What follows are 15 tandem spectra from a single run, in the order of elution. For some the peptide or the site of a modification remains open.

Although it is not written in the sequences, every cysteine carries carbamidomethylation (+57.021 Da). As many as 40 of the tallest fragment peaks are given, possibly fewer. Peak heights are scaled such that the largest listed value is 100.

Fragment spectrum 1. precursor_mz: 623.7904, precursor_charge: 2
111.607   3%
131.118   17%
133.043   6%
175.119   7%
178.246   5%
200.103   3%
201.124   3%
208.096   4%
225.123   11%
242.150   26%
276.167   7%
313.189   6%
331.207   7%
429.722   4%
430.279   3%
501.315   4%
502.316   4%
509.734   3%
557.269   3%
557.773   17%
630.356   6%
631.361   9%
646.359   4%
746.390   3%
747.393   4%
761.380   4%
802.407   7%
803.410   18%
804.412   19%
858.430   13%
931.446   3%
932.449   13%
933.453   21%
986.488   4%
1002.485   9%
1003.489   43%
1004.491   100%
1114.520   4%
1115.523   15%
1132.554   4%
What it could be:
1. EVCPN[+0.9840]GVVDTR | 85%
Error: +0.2 ppm
Bonds covered: 6 of 10
Peak labels: 175.119 y1, 276.167 y2, 646.359 y6, 761.380 y7, 858.430 y8, 429.722 y8^2+, 509.734 y9^2+, 201.124 a2, 133.043 C(cam) immonium

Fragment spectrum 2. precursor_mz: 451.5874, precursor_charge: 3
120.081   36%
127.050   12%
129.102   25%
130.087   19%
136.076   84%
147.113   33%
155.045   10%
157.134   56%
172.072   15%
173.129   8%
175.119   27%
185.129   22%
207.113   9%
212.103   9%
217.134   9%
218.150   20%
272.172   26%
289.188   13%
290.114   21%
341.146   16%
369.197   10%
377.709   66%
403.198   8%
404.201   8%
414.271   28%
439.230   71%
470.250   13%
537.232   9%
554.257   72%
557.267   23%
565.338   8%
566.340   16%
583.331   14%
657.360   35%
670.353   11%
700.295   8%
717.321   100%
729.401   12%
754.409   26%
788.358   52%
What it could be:
1. RGEVDIVIGTHR with an M+1 precursor | 90%
Bonds covered: 5 of 11
Peak labels: 175.119 y1, 470.250 y4, 583.331 y5, 557.267 b5, 670.353 b6

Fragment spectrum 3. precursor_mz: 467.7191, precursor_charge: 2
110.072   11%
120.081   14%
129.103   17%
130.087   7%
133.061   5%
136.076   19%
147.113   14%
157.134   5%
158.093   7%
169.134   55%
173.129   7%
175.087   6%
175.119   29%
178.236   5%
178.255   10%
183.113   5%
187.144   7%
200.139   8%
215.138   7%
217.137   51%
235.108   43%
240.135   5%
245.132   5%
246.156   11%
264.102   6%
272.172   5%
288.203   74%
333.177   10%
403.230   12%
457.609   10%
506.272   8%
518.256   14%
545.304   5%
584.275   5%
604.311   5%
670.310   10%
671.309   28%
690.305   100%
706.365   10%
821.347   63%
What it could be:
1. IMGDN[+0.9840]DIR | 99%
Error: +1.1 ppm
Bonds covered: 6 of 7
Source protein: Aspartate-semialdehyde dehydrogenase (asd, Q2RJK9)
Residues: 219-226
Peak labels: 175.119 y1, 288.203 y2, 403.230 y3, 518.256 y4, 690.305 y6, 821.347 y7, 245.132 b2, 158.093 y1-NH3, 217.137 a2

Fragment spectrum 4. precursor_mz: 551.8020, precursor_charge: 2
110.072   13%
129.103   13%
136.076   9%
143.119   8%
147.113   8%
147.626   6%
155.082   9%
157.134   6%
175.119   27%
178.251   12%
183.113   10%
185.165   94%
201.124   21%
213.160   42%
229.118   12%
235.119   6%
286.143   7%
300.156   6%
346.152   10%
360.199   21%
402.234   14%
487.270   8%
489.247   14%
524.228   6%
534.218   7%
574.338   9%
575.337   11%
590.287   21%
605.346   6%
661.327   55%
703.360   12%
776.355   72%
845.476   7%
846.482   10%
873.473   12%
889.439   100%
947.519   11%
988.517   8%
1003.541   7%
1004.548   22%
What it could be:
1. LVIDATEGGAR with an M+1 precursor | 99%
Bonds covered: 8 of 10
Source protein: DUF115 domain-containing protein (Moth_0762, Q2RKF9)
Residues: 435-445
Peak labels: 175.119 y1, 360.199 y4, 489.247 y5, 590.287 y6, 661.327 y7, 776.355 y8, 889.439 y9, 988.517 y10, 213.160 b2, 185.165 a2, 201.124 internal ID-CO, 229.118 internal ID, 300.156 internal IDA

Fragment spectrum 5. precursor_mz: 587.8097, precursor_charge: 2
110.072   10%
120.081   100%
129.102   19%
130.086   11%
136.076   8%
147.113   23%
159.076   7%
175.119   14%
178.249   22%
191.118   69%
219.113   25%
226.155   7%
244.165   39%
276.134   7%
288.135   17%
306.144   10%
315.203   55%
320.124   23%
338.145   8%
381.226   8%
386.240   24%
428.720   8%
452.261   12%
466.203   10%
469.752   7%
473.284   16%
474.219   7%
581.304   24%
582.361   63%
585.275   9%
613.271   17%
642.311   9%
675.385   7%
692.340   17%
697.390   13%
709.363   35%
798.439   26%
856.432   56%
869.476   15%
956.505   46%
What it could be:
1. AFSATDPVAPAK | 98%
Error: +1.6 ppm
Bonds covered: 8 of 11
Peak labels: 147.113 y1, 315.203 y3, 386.240 y4, 582.361 y6, 697.390 y7, 798.439 y8, 869.476 y9, 956.505 y10, 219.113 b2, 306.144 b3, 129.102 y1-H2O, 130.086 y1-NH3, 469.752 y10-H2O^2+, 288.135 b3-H2O, 191.118 a2, 159.076 internal SA, 120.081 F immonium

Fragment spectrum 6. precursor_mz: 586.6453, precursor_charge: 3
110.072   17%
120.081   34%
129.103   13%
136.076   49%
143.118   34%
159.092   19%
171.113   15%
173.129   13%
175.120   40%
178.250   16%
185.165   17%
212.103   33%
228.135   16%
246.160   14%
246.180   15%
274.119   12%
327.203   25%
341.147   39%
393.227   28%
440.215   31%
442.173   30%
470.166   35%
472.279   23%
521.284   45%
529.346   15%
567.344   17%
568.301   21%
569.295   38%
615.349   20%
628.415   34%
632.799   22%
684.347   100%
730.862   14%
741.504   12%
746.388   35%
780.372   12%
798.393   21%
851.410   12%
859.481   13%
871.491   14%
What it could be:
1. MPTM[+15.9949]FPASHIVLLAGR with an M+1 precursor | 55%
2. M[+15.9949]PTMFPASHIVLLAGR with an M+1 precursor | 15%
Peak labels, taking the likeliest candidate: 175.120 y1, 529.346 y5, 628.415 y6, 741.504 y7, 567.344 y11^2+, 110.072 H immonium, 120.081 F immonium

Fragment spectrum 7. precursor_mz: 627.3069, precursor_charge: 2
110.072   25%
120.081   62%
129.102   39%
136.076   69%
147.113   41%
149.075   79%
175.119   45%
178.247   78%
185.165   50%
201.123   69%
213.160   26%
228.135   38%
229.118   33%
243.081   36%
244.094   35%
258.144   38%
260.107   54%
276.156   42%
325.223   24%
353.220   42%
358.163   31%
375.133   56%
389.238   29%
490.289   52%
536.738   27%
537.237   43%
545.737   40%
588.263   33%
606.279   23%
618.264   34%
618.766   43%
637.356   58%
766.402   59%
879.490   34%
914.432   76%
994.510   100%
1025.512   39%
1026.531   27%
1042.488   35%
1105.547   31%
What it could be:
1. MQDIEFTIEK | 99%
Error: -1.3 ppm
Bonds covered: 8 of 9
Peak labels: 147.113 y1, 276.156 y2, 389.238 y3, 490.289 y4, 637.356 y5, 766.402 y6, 879.490 y7, 994.510 y8, 260.107 b2, 375.133 b3, 129.102 y1-H2O, 258.144 y2-H2O, 1105.547 y9-NH3, 243.081 b2-NH3, 358.163 internal DIE, 120.081 F immonium

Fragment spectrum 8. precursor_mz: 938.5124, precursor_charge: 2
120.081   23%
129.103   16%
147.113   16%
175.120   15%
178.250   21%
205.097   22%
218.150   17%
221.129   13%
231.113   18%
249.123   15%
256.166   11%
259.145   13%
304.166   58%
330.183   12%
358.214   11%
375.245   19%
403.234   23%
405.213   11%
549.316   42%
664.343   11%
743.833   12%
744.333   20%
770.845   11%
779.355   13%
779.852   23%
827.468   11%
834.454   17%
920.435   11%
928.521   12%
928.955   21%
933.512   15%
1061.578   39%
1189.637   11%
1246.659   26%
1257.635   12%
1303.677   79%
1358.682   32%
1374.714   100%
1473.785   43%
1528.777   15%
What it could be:
1. FGVVVAGGQGAVK[+42.0106]DQVFR | 90%
Error: +5.3 ppm
Bonds covered: 13 of 17
Peak labels: 175.120 y1, 549.316 y4, 664.343 y5, 834.454 y6, 933.512 y7, 1061.578 y9, 1189.637 y10, 1246.659 y11, 1303.677 y12, 1374.714 y13, 1473.785 y14, 205.097 b2, 304.166 b3, 403.234 b4, 256.166 internal GVV, 120.081 F immonium

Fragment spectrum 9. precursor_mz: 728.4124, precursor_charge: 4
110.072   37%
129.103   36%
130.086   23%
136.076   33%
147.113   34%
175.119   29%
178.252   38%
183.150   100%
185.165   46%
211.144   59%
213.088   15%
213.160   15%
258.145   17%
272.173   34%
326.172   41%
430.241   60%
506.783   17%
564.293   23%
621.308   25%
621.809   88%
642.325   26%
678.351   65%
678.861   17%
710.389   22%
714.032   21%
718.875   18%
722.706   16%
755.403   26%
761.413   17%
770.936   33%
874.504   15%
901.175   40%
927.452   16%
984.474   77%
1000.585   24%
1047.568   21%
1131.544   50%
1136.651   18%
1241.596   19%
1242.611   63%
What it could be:
1. PIIGVVNAHNELIPGHIHLNNLVEAVK | 60%
Peak labels: 147.113 y1, 1136.651 y10, 770.936 y14^2+, 211.144 b2, 129.103 y1-H2O, 130.086 y1-NH3, 564.293 b11-NH3^2+, 183.150 a2, 110.072 H immonium

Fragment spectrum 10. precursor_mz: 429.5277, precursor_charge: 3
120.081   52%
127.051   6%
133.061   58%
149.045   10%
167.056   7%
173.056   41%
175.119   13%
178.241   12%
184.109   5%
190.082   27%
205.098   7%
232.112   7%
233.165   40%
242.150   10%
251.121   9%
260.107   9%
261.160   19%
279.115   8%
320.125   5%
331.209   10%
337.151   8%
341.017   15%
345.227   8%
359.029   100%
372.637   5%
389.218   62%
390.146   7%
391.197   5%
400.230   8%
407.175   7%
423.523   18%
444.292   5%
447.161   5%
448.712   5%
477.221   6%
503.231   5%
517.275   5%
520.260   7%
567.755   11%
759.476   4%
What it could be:
1. EGFGDILADGVR, carrying a calcium ion in place of two protons (+37.947 Da) at an undetermined site | 40%
Peak labels: 175.119 y1, 331.209 y3, 517.275 y5, 448.712 y8^2+, 477.221 y9^2+, 423.523 precursor-H2O^3+, 120.081 F immonium

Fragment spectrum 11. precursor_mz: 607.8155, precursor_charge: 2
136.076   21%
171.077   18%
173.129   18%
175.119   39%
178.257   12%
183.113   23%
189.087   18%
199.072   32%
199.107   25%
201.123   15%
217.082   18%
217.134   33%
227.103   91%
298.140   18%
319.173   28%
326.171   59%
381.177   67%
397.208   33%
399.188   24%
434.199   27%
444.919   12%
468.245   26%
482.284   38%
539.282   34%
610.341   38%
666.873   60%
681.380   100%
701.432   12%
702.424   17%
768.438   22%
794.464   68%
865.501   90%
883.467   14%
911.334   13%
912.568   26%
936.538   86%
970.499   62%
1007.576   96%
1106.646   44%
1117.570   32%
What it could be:
1. PFSDFAVLYR | 90%
Error: +2.7 ppm
Bonds covered: 5 of 9
Peak labels: 175.119 y1, 768.438 y6, 883.467 y7, 970.499 y8, 1117.570 y9, 217.134 a2, 136.076 Y immonium

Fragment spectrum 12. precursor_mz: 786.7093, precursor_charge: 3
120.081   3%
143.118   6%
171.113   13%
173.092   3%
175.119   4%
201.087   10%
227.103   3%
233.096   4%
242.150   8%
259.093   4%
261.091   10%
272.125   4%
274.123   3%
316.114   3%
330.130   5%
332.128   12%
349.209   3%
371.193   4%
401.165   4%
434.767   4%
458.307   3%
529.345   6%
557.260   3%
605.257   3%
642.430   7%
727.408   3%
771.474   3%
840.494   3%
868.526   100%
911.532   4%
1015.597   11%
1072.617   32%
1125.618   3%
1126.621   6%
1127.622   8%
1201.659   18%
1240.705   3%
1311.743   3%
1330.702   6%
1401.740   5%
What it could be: not identified

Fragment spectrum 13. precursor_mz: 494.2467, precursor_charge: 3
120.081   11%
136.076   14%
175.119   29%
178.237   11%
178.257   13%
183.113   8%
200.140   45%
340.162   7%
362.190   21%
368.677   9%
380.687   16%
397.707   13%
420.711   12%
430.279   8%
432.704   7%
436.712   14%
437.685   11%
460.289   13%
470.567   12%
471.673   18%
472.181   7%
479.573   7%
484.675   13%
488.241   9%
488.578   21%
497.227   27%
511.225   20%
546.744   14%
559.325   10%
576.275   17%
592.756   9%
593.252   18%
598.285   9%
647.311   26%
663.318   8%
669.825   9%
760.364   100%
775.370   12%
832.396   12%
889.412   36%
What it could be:
1. AAVWNAIQEAITR and a calcium ion in place of two protons (+37.947 Da), position not fixed by the fragments | 40%
Peak labels: 175.119 y1, 460.289 y4, 669.825 y11^2+, 470.567 y12^3+, 488.241 precursor-H2O^3+, 488.578 precursor-NH3^3+

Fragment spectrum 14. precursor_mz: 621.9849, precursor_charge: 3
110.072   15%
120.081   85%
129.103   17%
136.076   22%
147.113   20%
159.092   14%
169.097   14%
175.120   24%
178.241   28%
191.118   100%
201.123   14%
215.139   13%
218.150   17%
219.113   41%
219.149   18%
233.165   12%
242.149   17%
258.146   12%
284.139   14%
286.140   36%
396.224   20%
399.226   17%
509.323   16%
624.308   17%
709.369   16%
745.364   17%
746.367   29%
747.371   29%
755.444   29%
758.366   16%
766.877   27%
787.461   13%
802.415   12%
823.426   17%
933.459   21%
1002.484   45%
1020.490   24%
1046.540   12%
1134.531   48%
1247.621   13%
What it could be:
1. AFLN[+0.9840]GLLNSGSHTWFAK | 99%
Error: +0.7 ppm
Bonds covered: 9 of 16
Peak labels: 147.113 y1, 218.150 y2, 933.459 y8, 1020.490 y9, 1134.531 y10, 1247.621 y11, 624.308 y11^2+, 709.369 y13^2+, 766.877 y14^2+, 823.426 y15^2+, 219.113 b2, 129.103 y1-H2O, 201.123 y2-NH3, 1002.484 y9-H2O, 758.366 y14-NH3^2+, 191.118 a2, 286.140 internal LN[+0.9840]G, 399.226 internal LN[+0.9840]GL, 110.072 H immonium, 120.081 F immonium, 159.092 W immonium

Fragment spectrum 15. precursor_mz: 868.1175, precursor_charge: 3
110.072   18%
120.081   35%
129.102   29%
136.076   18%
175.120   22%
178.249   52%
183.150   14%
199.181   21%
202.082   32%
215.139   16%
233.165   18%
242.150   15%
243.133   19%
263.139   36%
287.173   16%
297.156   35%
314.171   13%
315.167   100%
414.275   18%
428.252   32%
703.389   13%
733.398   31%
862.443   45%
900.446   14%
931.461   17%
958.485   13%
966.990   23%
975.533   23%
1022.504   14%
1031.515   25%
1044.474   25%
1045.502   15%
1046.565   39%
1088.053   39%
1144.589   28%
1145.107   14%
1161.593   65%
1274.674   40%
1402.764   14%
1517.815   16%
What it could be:
1. NSLIIEATGDADKIDAIENSLRPF | 99%
Error: +0.8 ppm
Bonds covered: 15 of 23
Peak labels: 263.139 y2, 733.398 y6, 862.443 y7, 975.533 y8, 1046.565 y9, 1161.593 y10, 1274.674 y11, 1402.764 y12, 1517.815 y13, 931.461 y17^2+, 966.990 y18^2+, 1031.515 y19^2+, 1088.053 y20^2+, 1144.589 y21^2+, 202.082 b2, 315.167 b3, 428.252 b4, 1022.504 y19-H2O^2+, 297.156 b3-H2O, 287.173 a3, 215.139 internal IE-CO, 243.133 internal IE, 314.171 internal IEA, 120.081 F immonium

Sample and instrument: Organism(s): Moorella thermoacetica ATCC 39073. Recorded for this sample: strain: ATCC 39073. Digested with trypsin. Peptides were fragmented with HCD and the spectra were recorded on Orbitrap Fusion Lumos.